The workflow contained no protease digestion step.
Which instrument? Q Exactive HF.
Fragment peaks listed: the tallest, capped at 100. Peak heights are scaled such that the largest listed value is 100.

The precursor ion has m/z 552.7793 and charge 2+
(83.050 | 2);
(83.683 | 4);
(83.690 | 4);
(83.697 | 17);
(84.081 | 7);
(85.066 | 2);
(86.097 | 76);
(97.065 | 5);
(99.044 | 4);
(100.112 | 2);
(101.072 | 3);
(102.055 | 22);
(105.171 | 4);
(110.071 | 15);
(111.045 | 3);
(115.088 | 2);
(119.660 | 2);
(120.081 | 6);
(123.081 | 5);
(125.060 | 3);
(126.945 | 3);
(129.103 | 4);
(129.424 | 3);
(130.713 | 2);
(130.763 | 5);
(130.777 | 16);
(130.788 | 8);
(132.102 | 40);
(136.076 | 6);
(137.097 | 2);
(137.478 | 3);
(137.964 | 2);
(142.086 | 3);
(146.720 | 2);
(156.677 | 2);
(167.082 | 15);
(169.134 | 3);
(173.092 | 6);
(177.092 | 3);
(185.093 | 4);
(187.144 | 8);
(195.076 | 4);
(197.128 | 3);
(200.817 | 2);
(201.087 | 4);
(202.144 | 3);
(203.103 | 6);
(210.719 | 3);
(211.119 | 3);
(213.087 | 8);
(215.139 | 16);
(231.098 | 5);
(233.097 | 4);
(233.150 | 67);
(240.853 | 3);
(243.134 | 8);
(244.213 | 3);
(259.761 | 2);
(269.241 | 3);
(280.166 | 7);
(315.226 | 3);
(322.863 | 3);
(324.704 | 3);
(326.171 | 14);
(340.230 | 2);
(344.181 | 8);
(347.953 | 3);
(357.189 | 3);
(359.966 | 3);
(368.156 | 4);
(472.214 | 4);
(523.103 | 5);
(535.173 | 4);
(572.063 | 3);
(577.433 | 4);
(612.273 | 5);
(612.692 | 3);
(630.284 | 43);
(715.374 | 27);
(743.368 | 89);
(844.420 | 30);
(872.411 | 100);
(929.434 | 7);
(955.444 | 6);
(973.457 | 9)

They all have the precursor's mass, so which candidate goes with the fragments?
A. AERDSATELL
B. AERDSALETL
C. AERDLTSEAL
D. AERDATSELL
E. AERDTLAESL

It's B: AERDSALETL. Totals of matched b and y ions: 6 for A, 9 for B, 5 for C, 5 for D and 5 for E.

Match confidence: almost certain
Ion assignments:
y_1 132.102
y_2 233.150
b_2 201.087
b_3 357.189
b_4 472.214
b_6 630.284
b_7 743.368
b_8 872.411
b_9 973.457
y_2-H2O 215.139
y_3-H2O 344.181
b_6-H2O 612.273
b_9-H2O 955.444
a_2 173.092
a_7 715.374
a_8 844.420
int. ET-CO 203.103
int. ET-H2O 213.087
int. ET 231.098
int. LE 243.134
L/I immonium 86.097
E immonium 102.055